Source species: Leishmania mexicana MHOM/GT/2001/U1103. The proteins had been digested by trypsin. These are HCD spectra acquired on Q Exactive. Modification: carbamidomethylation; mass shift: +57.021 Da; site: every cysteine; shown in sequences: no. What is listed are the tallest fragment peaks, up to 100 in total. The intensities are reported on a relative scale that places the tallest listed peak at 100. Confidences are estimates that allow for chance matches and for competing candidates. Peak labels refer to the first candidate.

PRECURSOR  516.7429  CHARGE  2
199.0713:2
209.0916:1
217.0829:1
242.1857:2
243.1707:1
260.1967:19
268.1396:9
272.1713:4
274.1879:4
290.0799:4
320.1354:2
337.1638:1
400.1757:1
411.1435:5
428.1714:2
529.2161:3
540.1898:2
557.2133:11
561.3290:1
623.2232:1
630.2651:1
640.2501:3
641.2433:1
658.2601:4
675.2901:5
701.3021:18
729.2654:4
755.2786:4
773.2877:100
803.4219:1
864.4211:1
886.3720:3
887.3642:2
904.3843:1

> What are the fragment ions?
ion	m/z
y(2) +LK	260.1967
b(2) +(pyro)-QR	268.1396
b(3) +C	428.1714
b(4) +E	557.2133
b(5) +T	658.2601
b(6) +D	773.2877
b(7) +L	886.3720
y(2)-H2O	242.1857
y(2)-NH3	243.1707
b(3)-NH3	411.1435
b(4)-NH3	540.1898
b(5)-H2O	640.2501
b(6)-H2O	755.2786
a(3)	400.1757
a(4)	529.2161
a(5)	630.2651
internal TD-H2O	199.0713
internal TD	217.0829
internal CE	290.0799

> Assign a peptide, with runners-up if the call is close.
(pyro)-QRCETDLK
Posterior probability: 0.99

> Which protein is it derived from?
Paraflagellar rod protein 1D (LMXM_08_29_1750, E9ALP8), residues 274 to 281 (shared; other genes: 1).

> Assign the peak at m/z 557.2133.
The m/z 557.2133 peak is b(4), meaning the first 4 residues (QRCE), charge 1+.

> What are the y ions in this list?
y2.